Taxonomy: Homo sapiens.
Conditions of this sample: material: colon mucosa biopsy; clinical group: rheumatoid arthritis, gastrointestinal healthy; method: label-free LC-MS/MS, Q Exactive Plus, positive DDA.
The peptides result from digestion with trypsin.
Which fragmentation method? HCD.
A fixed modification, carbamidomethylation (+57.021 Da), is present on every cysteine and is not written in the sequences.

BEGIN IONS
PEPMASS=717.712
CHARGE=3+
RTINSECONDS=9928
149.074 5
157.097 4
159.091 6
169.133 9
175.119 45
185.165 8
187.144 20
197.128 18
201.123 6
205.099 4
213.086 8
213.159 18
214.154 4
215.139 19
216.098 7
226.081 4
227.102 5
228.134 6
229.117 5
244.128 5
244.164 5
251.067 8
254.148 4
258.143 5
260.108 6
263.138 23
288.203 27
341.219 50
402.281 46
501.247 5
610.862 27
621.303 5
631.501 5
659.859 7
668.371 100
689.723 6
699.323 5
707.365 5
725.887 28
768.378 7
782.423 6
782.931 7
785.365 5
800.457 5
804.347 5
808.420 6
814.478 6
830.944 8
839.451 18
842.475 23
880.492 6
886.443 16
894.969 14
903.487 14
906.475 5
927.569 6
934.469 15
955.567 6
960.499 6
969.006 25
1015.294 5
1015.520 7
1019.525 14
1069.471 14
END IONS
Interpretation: ITMQNLN(deam)DRLASYLDKVR
Conf.: toss-up
Competing matches: LTMQNLN(deam)DRLASYLDKVR (toss-up)
Precursor neutral mass: 2150.114 Da
Peaks accounted for, assuming the first:
175.119	y_1 +R
402.281	y_3 +KV
880.492	y_7
610.862	y_10^2 +RLA
668.371	y_11^2 +D
725.887	y_12^2 +N(deam)
782.423	y_13^2 +L
839.451	y_14^2 +N
903.487	y_15^2 +Q
969.006	y_16^2 +M
1019.525	y_17^2 +T
215.139	b_2 +IT
659.859	y_11-NH3^2
830.944	y_14-NH3^2
894.969	y_15-NH3^2
960.499	y_16-NH3^2
197.128	b_2-H2O
187.144	a_2
201.123	internal LN(deam)-CO
228.134	internal NL
229.117	internal LN(deam)
244.128	internal DK
260.108	internal MQ
782.931	y_13^2 iso1